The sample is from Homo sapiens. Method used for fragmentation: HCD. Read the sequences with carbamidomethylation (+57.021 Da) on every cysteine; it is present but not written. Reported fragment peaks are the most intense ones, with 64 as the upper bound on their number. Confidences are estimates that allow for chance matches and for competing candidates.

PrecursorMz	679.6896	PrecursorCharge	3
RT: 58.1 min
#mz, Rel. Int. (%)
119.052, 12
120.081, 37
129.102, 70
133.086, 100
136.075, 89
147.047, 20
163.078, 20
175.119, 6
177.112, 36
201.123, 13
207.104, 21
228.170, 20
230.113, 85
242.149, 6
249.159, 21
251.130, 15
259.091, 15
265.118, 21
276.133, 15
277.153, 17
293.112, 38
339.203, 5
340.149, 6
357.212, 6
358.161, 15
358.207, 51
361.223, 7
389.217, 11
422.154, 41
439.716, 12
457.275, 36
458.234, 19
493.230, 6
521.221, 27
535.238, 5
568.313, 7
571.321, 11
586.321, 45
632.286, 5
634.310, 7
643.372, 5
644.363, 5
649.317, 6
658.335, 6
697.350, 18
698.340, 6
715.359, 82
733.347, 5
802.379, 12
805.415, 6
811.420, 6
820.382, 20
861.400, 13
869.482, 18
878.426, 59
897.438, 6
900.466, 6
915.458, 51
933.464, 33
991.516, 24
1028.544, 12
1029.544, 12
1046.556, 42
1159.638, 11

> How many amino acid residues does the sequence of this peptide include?
The peptide is 18 residues long.

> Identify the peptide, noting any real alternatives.
AGFIQDTSLILYEEVKPN (confidence 0.99)

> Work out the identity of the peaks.
120.081: immonium F
136.075: immonium Y
201.123: internal SL
228.170: internal VK
230.113: y2+
242.149: internal IQ
249.159: internal LY-CO
259.091: internal EE
265.118: internal YE-CO
276.133: b3+
277.153: internal LY
293.112: internal YE
339.203: internal EVK-H2O
340.149: internal EEV-H2O
357.212: internal EVK
358.161: internal EEV
358.207: y3+
361.223: a4+
389.217: b4+
422.154: internal YEE
439.716: y7++
457.275: y4+
521.221: internal YEEV
535.238: internal LYEE
568.313: y5-H2O+
586.321: y5+
697.350: y6-H2O+
698.340: y6-NH3+
715.359: y6+
733.347: b7+
802.379: b8-H2O+
820.382: b8+
861.400: y7-NH3+
878.426: y7+
915.458: b9-H2O+
933.464: b9+
991.516: y8+
1028.544: b10-H2O+
1029.544: b10-H2O+ iso1
1046.556: b10+
1159.638: b11+